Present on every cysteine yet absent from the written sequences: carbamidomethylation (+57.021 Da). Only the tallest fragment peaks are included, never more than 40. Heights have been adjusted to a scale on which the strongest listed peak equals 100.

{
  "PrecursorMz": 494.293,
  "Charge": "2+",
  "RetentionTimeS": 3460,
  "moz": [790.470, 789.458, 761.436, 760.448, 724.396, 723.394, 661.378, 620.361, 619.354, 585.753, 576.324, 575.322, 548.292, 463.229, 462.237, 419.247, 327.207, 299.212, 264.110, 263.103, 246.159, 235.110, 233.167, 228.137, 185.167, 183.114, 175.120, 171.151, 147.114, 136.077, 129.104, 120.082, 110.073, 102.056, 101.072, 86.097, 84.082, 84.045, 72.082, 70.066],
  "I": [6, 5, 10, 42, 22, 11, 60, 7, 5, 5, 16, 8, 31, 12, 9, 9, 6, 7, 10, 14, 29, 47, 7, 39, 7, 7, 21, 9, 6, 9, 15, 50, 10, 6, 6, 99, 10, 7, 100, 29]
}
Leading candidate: AGVVLEMIR (firm, 99%)
Intensity explained: 54% | Observed mass: 986.571 Da | Specificity: one end was not made by the enzyme
Interpreted peaks:
175.120 y1
419.247 y3
548.292 y4
661.378 y5
760.448 y6
228.137 b3
327.207 b4
101.072 a2
299.212 a4
72.082 imm. V
84.045 imm. E-H2O
86.097 imm. L/I
102.056 imm. E

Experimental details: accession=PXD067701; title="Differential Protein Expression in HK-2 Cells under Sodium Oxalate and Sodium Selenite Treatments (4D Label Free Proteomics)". The sample derives from Homo sapiens. Sample details: strain: HK-2; material: cells. The protease used was trypsin. Precursors were fragmented using HCD; instrument: Q Exactive.